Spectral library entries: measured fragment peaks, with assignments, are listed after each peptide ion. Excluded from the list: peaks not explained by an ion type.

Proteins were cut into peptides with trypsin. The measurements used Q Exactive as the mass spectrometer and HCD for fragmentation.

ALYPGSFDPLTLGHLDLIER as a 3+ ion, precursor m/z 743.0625
* 155.08;102 internal PG
* 157.13;299 a2
* 175.12;116 y1
* 185.13;336 b2
* 242.11;85 internal PGS
* 348.19;88 b3
* 448.25;68 y7^2
* 476.76;56 y8^2
* 504.21;589 internal PGSFD
* 530.33;138 y4
* 583.83;54 y10^2
* 627.33;994 y17^3
* 645.35;138 y5
* 681.69;258 y18^3
* 688.90;559 y12^2
* 746.41;131 y13^2
* 758.44;132 y6
* 819.94;97 y14^2
* 863.46;137 y15^2
* 891.97;350 y16^2
* 895.50;103 y7
* 931.49;72 y17-18^2
* 940.49;999 y17^2
* 952.52;318 y8
* 1022.03;70 y18^2
* 1022.53;100 y18^2+i
* 1065.60;130 y9
* 1166.65;147 y10
* 1376.78;421 y12
Assignment confidence: almost certain

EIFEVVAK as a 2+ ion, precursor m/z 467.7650
* 72.08;63 immonium V
* 84.04;73 immonium E-18
* 84.08;44 immonium K-17
* 86.10;264 immonium L/I
* 102.05;69 a1
* 120.08;999 immonium F
* 129.10;95 y1-18
* 130.09;49 y1-17
* 147.11;186 y1
* 200.14;23 y2-18
* 215.14;709 a2
* 218.15;382 y2
* 225.12;87 b2-18
* 229.12;18 internal EV
* 243.13;98 b2
* 249.12;125 internal FE-28
* 277.12;288 internal FE
* 317.22;299 y3
* 328.19;21 internal EVV
* 337.70;60 y6-18^2
* 346.70;174 y6^2
* 372.19;108 b3-18
* 376.18;131 internal FEV
* 399.22;18 internal EVVA
* 416.28;402 y4
* 475.25;56 internal FEVV
* 501.23;59 b4-18
* 527.32;80 y5-18
* 545.33;375 y5
* 692.39;537 y6
Assignment confidence: almost certain